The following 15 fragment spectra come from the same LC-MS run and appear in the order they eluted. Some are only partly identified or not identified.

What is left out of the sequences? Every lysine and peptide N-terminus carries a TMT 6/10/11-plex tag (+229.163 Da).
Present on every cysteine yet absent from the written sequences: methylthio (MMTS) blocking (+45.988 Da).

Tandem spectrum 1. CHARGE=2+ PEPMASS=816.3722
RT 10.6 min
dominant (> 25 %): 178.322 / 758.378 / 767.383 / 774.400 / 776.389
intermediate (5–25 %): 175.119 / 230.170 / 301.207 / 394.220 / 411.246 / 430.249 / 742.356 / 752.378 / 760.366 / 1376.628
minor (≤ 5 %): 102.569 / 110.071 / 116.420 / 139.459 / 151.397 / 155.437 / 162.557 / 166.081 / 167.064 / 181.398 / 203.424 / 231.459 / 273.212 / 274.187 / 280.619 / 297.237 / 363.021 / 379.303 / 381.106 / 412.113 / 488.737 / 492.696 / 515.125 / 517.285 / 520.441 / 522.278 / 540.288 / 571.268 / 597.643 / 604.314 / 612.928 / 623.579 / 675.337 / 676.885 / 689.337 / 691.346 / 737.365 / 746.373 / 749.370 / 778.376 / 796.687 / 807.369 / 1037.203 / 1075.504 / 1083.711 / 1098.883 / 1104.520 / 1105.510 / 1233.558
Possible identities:
#1 AESSSS(ph)PHEHVR, very high
Ions assigned: 175.119 y1; 274.187 y2; 411.246 y3; 540.288 y4; 774.400 y6; 301.207 b1; 430.249 b2; 517.285 b3; 604.314 b4; 691.346 b5; 394.220 y3-NH3; 522.278 y4-H2O; 1104.520 y10-H3PO4; 1233.558 y11-H3PO4; 760.366 b6-H3PO4; 273.212 a1; 767.383 precursor-H3PO4++; 807.369 precursor-H2O++; 110.071 Imm-H; 230.170 tag ion

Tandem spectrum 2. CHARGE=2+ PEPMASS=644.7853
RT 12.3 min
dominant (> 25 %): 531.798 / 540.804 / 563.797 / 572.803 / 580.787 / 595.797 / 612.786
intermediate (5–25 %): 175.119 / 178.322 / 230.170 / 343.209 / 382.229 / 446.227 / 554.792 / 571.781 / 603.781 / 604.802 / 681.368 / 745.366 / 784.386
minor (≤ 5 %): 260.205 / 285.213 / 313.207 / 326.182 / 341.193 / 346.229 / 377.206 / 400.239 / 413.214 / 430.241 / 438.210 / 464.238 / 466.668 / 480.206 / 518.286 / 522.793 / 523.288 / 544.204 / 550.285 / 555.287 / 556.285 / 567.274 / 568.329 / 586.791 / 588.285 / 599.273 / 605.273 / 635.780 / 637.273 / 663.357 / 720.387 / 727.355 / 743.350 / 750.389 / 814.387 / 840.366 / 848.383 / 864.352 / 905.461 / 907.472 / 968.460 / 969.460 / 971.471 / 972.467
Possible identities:
#1 M(ox)S(ph)PAM(ox)SPAR, very high
Ions assigned: 175.119 y1; 343.209 y3; 430.241 y4; 745.366 y7; 377.206 b1; 544.204 b2; 326.182 y3-NH3; 413.214 y4-NH3; 681.368 y7-CH4SO; 727.355 y7-H2O; 814.387 y8-H3PO4; 446.227 b2-H3PO4; 480.206 b2-CH4SO; 848.383 b6-H3PO4; 595.797 precursor-H3PO4++; 612.786 precursor-CH4SO++; 635.780 precursor-H2O++; 230.170 tag ion

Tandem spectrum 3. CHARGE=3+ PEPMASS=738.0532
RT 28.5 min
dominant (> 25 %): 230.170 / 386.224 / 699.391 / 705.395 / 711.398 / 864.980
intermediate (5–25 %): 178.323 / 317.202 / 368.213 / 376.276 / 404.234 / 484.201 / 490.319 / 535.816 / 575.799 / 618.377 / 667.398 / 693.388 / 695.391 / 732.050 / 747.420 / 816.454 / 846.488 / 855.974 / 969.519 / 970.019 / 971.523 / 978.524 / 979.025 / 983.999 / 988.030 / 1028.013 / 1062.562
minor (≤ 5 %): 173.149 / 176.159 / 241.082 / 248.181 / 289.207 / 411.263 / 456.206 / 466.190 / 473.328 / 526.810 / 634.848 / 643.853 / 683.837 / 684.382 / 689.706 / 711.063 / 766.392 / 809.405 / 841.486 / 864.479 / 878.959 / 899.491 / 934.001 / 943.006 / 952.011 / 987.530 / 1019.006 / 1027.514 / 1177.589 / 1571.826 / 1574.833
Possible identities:
#1 SS(ph)PPKDSEVEQNK, very high
Ions assigned: 376.276 y1; 490.319 y2; 618.377 y3; 747.420 y4; 846.488 y5; 1062.562 y7; 1177.589 y8; 816.454 y10++; 864.980 y11++; 317.202 b1; 484.201 b2; 575.799 b6++; 683.837 b8++; 855.974 y11-H2O++; 899.491 y12-H3PO4++; 386.224 b2-H3PO4; 466.190 b2-H2O; 526.810 b6-H3PO4++; 634.848 b8-H3PO4++; 684.382 b9-H3PO4++; 289.207 a1; 456.206 a2; 705.395 precursor-H3PO4+++; 732.050 precursor-H2O+++; 667.398 PPKD internal; 230.170 tag ion

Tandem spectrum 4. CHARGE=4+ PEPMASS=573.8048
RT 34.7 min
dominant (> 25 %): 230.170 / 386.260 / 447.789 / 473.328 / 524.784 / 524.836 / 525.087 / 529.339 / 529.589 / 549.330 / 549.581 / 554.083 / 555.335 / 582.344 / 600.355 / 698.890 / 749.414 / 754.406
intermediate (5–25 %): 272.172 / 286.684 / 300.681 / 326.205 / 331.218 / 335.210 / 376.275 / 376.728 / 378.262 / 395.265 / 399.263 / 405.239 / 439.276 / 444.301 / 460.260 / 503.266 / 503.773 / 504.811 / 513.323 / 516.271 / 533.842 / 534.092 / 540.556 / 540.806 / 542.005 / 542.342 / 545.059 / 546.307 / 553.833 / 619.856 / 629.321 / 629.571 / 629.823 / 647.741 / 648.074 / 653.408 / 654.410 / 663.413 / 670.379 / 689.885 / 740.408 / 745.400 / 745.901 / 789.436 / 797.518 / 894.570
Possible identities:
#1 TLS(ph)SPTGTETNPPKAPR, low
#2 TLSS(ph)PTGTETNPPKAPR, low
These differ only in where the modification sits.
Ions assigned, assuming the first: 272.172 y2; 797.518 y5; 399.263 y5++; 894.570 y6; 447.789 y6++; 504.811 y7++; 555.335 y8++; 619.856 y9++; 670.379 y10++; 698.890 y11++; 749.414 y12++; 331.218 b1; 444.301 b2; 439.276 y6-NH3++; 689.885 y11-H2O++; 740.408 y12-H2O++; 513.323 b3-H3PO4; 600.355 b4-H3PO4; 230.170 tag ion

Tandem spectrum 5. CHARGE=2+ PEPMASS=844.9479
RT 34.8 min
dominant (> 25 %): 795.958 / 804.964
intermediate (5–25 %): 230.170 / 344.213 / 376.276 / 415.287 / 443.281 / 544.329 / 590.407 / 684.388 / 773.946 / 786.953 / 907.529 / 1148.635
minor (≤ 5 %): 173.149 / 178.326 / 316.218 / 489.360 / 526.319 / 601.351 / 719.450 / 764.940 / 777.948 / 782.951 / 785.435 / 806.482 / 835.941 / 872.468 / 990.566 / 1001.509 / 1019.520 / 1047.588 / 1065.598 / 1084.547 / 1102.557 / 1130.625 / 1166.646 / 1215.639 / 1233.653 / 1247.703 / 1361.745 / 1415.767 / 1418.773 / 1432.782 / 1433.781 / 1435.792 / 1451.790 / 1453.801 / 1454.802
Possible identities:
#1 NVTGT(ph)TSETIK, very high
Ions assigned: 376.276 y1; 489.360 y2; 590.407 y3; 719.450 y4; 806.482 y5; 907.529 y6; 344.213 b1; 443.281 b2; 544.329 b3; 601.351 b4; 990.566 y7-H3PO4; 1047.588 y8-H3PO4; 1148.635 y9-H3PO4; 1247.703 y10-H3PO4; 526.319 b3-H2O; 684.388 b5-H3PO4; 785.435 b6-H3PO4; 872.468 b7-H3PO4; 1001.509 b8-H3PO4; 1102.557 b9-H3PO4; 1215.639 b10-H3PO4; 316.218 a1; 415.287 a2; 795.958 precursor-H3PO4++; 835.941 precursor-H2O++; 230.170 tag ion

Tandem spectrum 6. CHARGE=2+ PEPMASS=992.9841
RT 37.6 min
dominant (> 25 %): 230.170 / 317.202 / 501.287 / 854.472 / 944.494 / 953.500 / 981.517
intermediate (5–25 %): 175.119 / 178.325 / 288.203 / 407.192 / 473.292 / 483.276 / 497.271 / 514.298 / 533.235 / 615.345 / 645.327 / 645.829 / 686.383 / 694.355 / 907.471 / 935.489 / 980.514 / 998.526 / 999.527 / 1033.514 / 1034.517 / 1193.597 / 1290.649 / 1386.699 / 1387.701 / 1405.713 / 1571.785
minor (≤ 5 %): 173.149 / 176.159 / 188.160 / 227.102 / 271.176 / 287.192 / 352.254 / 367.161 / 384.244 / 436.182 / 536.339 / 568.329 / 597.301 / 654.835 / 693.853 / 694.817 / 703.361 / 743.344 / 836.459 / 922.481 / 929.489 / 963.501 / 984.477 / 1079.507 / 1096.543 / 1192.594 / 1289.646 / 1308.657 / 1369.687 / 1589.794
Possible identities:
#1 SPSPPPDGS(ph)PAATPEIR, very high
Ions assigned: 175.119 y1; 288.203 y2; 514.298 y4; 615.345 y5; 686.383 y6; 854.472 y8; 317.202 b1; 501.287 b3; 907.471 b7; 271.176 y2-NH3; 497.271 y4-NH3; 836.459 y8-H2O; 980.514 y10-H3PO4; 1192.594 y12-H3PO4; 1289.646 y13-H3PO4; 645.327 y13-H3PO4++; 1386.699 y14-H3PO4; 693.853 y14-H3PO4++; 483.276 b3-H2O; 1033.514 b9-H3PO4; 473.292 a3; 984.477 precursor-NH3++; 227.102 PE internal; 367.161 PPDG internal; 407.192 PPPD internal; 230.170 tag ion; 981.517 y10-H3PO4 isotope; 1034.517 b9-H3PO4 isotope

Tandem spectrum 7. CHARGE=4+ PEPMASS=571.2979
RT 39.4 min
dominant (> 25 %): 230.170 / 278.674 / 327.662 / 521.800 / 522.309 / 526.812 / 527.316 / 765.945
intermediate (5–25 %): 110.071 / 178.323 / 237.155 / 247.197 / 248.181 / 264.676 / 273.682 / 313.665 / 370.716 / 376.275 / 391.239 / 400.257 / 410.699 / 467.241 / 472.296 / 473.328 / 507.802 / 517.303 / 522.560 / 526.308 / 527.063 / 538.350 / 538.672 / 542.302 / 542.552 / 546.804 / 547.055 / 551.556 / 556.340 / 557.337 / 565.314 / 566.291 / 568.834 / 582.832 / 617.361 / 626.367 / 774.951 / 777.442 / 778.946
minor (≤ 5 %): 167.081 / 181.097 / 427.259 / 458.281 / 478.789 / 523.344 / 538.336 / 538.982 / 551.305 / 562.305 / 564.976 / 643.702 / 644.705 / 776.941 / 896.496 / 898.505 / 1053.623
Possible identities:
#1 SRT(ph)PSLPT(ph)PPTREPK, high
#2 SRT(ph)PS(ph)LPTPPTREPK, very low
These differ only in where the modification sits.
Ions assigned, assuming the first: 376.275 y1; 473.328 y2; 478.789 y6++; 1053.623 y7; 527.316 y7++; 237.155 b2++; 327.662 b3++; 568.834 y8-H3PO4++; 617.361 y9-H3PO4++; 765.945 y12-H3PO4++; 556.340 b3-H3PO4; 278.674 b3-H3PO4++; 370.716 b5-H3PO4++; 410.699 b5-H2O++; 427.259 b6-H3PO4++; 467.241 b6-H2O++; 566.291 b8-H3PO4++; 546.804 precursor-H3PO4++++; 230.170 tag ion; 547.055 precursor-H3PO4++++ isotope

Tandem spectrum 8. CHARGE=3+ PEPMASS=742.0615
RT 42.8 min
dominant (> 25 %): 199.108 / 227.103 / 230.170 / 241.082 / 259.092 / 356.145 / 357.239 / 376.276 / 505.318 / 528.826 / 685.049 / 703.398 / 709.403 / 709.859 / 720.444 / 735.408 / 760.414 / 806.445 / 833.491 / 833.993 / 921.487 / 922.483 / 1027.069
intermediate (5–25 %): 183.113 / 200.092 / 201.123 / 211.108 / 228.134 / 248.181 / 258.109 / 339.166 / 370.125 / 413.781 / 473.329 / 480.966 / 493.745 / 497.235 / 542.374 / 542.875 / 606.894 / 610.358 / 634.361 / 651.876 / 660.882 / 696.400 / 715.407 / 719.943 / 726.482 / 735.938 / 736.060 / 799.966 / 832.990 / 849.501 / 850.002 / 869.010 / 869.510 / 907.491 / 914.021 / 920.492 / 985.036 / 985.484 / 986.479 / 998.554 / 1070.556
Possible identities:
#1 KGS(ph)ITEYTATEEK, very high
Ions assigned: 376.276 y1; 505.318 y2; 634.361 y3; 735.408 y4; 806.445 y5; 907.491 y6; 1070.556 y7; 357.239 b3-H3PO4++; 413.781 b4-H3PO4++; 528.826 b6-H3PO4++; 610.358 b7-H3PO4++; 660.882 b8-H3PO4++; 696.400 b9-H3PO4++; 709.403 precursor-H3PO4+++; 736.060 precursor-H2O+++; 230.170 tag ion

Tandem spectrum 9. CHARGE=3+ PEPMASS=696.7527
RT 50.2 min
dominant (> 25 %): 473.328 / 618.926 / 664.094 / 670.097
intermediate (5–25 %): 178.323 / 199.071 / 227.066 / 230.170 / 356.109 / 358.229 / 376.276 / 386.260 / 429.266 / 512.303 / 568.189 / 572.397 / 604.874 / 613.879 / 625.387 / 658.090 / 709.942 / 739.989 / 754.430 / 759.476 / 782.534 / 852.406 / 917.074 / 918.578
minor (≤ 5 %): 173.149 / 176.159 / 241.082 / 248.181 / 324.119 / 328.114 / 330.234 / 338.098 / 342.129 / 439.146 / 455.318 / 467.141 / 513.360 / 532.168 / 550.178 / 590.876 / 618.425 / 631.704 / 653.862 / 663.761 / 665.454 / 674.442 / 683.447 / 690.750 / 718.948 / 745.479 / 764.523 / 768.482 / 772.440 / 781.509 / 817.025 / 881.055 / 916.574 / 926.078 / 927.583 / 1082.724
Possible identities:
#1 QAT(ph)LEPKPIVPK, very high
Ions assigned: 376.276 y1; 473.328 y2; 572.397 y3; 782.534 y5; 618.926 y7++; 683.447 y8++; 739.989 y9++; 358.229 b1; 429.266 b2; 852.406 b5; 653.862 b7++; 455.318 y2-H2O; 674.442 y8-H2O++; 781.509 y10-H3PO4++; 817.025 y11-H3PO4++; 512.303 b3-H3PO4; 625.387 b4-H3PO4; 754.430 b5-H3PO4; 604.874 b7-H3PO4++; 709.942 b9-H3PO4++; 759.476 b10-H3PO4++; 330.234 a1; 664.094 precursor-H3PO4+++; 690.750 precursor-H2O+++; 665.454 PKPI internal; 764.523 PKPIV internal; 230.170 tag ion

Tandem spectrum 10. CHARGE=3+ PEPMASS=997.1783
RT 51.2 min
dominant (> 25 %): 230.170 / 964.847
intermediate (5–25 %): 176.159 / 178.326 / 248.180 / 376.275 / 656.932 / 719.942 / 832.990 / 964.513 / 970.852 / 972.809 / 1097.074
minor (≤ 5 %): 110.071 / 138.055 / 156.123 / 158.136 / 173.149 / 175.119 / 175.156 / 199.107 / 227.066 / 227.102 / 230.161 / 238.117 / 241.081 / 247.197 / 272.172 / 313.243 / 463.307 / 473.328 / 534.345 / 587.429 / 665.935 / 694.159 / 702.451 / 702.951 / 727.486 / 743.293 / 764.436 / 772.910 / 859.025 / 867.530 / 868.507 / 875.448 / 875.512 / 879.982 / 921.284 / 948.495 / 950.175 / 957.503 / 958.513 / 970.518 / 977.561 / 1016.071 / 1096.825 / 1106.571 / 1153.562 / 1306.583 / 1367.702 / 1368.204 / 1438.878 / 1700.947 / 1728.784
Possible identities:
#1 KAS(ph)LKDSGEYTCETEASK, low
#2 KASLKDS(ph)GEYTCETEASK, very low
#3 KASLKDSGEY(ph)TCETEASK, very low
These differ only in where the modification sits.
Ions assigned, assuming the first: 376.275 y1; 463.307 y2; 534.345 y3; 764.436 y5; 1306.583 y9; 587.429 b1; 727.486 b3-H3PO4; 656.932 b6-H3PO4++; 964.513 precursor-H3PO4+++; 230.170 tag ion

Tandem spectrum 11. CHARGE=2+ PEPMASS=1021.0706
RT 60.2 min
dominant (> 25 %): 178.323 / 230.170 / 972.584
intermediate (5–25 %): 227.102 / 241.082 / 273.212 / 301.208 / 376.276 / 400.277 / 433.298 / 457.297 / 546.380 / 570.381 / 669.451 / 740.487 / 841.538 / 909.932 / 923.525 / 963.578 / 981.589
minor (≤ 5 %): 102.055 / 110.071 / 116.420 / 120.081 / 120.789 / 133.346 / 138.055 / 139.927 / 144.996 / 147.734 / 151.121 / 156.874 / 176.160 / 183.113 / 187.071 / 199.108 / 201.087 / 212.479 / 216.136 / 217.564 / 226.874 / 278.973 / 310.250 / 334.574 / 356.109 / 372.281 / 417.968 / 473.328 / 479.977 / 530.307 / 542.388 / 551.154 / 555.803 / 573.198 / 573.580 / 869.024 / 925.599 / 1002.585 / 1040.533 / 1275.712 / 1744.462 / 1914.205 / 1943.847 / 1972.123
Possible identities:
#1 AVGIVATTGVS(ph)TEIGK, low
#2 AVGIVATT(ph)GVSTEIGK, very low
#3 AVGIVATTGVST(ph)EIGK, very low
These differ only in where the modification sits.
Ions assigned, assuming the first: 376.276 y1; 433.298 y2; 546.380 y3; 301.208 b1; 400.277 b2; 457.297 b3; 570.381 b4; 669.451 b5; 740.487 b6; 841.538 b7; 981.589 b9-H2O; 273.212 a1; 372.281 a2; 542.388 a4; 102.055 Imm-E; 230.170 tag ion

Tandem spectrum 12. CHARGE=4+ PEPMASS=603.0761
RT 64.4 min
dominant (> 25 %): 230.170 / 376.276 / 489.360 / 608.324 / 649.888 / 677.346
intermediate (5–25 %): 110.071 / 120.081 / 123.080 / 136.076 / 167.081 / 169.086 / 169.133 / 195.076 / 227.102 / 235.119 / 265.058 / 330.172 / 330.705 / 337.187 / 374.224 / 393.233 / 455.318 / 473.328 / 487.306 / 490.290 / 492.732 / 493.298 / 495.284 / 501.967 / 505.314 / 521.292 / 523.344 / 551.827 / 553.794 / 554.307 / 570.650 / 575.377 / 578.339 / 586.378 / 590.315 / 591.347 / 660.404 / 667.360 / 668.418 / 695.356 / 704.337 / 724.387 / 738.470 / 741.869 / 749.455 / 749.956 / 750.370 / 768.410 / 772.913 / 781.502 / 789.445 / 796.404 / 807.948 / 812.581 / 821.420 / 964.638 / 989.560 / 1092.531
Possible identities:
#1 GSFSSTPELGHTS(ph)PLLLK, moderate
#2 GSFSSTPELGHT(ph)SPLLLK, very low
These differ only in where the modification sits.
Ions assigned, assuming the first: 376.276 y1; 489.360 y2; 812.581 y5; 490.290 y6++; 374.224 b2; 521.292 b3; 608.324 b4; 695.356 b5; 796.404 b6; 590.315 b4-H2O; 677.346 b5-H2O; 750.370 b13-H3PO4++; 493.298 a3; 667.360 a5; 768.410 a6; 227.102 PE internal; 265.058 S(ph)P internal; 110.071 Imm-H; 120.081 Imm-F; 230.170 tag ion

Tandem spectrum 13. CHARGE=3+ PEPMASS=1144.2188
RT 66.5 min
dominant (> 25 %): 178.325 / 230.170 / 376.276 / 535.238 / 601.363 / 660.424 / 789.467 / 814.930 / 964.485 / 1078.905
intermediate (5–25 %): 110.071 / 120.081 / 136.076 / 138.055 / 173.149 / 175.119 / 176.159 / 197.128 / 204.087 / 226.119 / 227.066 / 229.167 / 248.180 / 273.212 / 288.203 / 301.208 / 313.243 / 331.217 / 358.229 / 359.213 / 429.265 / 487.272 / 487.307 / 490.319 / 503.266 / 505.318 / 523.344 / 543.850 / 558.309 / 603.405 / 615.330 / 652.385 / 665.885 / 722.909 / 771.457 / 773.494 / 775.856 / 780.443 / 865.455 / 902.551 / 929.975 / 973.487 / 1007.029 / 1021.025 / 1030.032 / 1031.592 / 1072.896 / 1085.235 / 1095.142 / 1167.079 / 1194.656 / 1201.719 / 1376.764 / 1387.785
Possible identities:
#1 EGKLSLDEGGS(ph)DTES(ph)LYEIEGLNK, moderate
#2 EGKLSLDEGGS(ph)DTESLY(ph)EIEGLNK, very low
These differ only in where the modification sits.
Ions assigned, assuming the first: 376.276 y1; 490.319 y2; 603.405 y3; 660.424 y4; 789.467 y5; 902.551 y6; 1031.592 y7; 1194.656 y8; 359.213 b1; 773.494 b3; 487.307 b5++; 543.850 b6++; 1201.719 b7; 601.363 b7++; 665.885 b8++; 1387.785 b9; 722.909 b10++; 771.457 y5-H2O; 1376.764 y10-H3PO4; 814.930 b12-H3PO4++; 865.455 b13-H3PO4++; 929.975 b14-H3PO4++; 331.217 a1; 535.238 YEIE internal; 136.076 Imm-Y; 230.170 tag ion

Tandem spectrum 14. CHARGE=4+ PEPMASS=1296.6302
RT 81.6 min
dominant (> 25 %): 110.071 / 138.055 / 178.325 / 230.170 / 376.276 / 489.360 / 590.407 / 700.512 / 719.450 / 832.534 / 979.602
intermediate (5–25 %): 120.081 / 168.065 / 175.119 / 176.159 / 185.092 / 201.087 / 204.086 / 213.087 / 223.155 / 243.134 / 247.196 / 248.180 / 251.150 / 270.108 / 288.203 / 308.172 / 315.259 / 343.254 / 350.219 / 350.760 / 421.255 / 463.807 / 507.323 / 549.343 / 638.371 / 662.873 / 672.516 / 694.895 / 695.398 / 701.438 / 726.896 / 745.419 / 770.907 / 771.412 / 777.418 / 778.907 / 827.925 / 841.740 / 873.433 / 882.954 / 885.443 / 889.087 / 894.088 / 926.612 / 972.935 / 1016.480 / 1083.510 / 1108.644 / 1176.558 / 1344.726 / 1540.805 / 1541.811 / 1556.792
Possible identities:
#1 LKPESMYET(ph)WEDDLDGIHIVAFAEEADPDGYEFLETLK, low
#2 LKPESMY(ph)ETWEDDLDGIHIVAFAEEADPDGYEFLETLK, very low
#3 LKPES(ph)MYETWEDDLDGIHIVAFAEEADPDGYEFLETLK, very low
These differ only in where the modification sits.
Ions assigned, assuming the first: 376.276 y1; 489.360 y2; 590.407 y3; 719.450 y4; 832.534 y5; 979.602 y6; 1108.644 y7; 1540.805 y11; 770.907 y11++; 343.254 b1; 700.512 b2; 350.760 b2++; 926.612 b4; 463.807 b4++; 507.323 b5++; 701.438 y4-H2O; 315.259 a1; 672.516 a2; 185.092 DP-CO internal; 201.087 AE internal; 213.087 DP internal; 223.155 IH-CO internal; 243.134 LE internal; 251.150 IH internal; 270.108 PDG internal; 308.172 GIH internal; 350.219 HIV internal; 421.255 GIHI internal; 110.071 Imm-H; 120.081 Imm-F; 230.170 tag ion; 771.412 y11++ isotope; 1541.811 y11 isotope

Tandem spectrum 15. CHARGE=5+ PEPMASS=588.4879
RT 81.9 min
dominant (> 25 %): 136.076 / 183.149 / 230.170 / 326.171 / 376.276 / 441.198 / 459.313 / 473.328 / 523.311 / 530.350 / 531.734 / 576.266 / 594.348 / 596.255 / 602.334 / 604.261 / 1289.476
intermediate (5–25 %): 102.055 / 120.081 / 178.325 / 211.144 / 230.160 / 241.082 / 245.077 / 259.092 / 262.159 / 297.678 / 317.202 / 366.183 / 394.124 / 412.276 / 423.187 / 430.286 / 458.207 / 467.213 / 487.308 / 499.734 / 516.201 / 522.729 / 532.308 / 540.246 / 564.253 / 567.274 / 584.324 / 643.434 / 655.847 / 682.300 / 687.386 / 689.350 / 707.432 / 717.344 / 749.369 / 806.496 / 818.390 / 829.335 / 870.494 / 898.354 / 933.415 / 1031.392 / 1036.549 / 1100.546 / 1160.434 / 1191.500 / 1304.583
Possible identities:
#1 SLGDM(ox)S(ph)DEELLLPIDDYLAM(ox)K, high
Ions assigned: 376.276 y1; 523.311 y2; 262.159 y2++; 594.348 y3; 297.678 y3++; 707.432 y4; 870.494 y5; 1100.546 y7; 655.847 y9++; 317.202 b1; 430.286 b2; 487.308 b3; 602.334 b4; 749.369 b5; 1031.392 b7; 1160.434 b8; 1289.476 b9; 230.160 y2-CH4SO++; 530.350 y3-CH4SO; 643.434 y4-CH4SO; 806.496 y5-CH4SO; 1036.549 y7-CH4SO; 412.276 b2-H2O; 584.324 b4-H2O; 818.390 b6-H3PO4; 898.354 b6-H2O; 933.415 b7-H3PO4; 1191.500 b9-H3PO4; 1304.583 b10-H3PO4; 459.313 a3; 183.149 LP-CO internal; 211.144 LP internal; 241.082 EE-H2O internal; 245.077 DE internal; 259.092 EE internal; 326.171 PID internal; 394.124 DDY internal; 441.198 PIDD internal; 604.261 PIDDY internal; 717.344 PIDDYL internal; 102.055 Imm-E; 136.076 Imm-Y; 230.170 tag ion

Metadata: The sample originates from Mus musculus. Recorded for this sample: strain: C57BL/6J; material: quadriceps muscle; extract: TiO2 phosphopeptide enrichment (acetyl-lysine flow-through); sex: male; mixed groups: young, aged, aged + Corylin, pooled reference. Cleaved with trypsin. For these measurements the instrument was Orbitrap Fusion Lumos.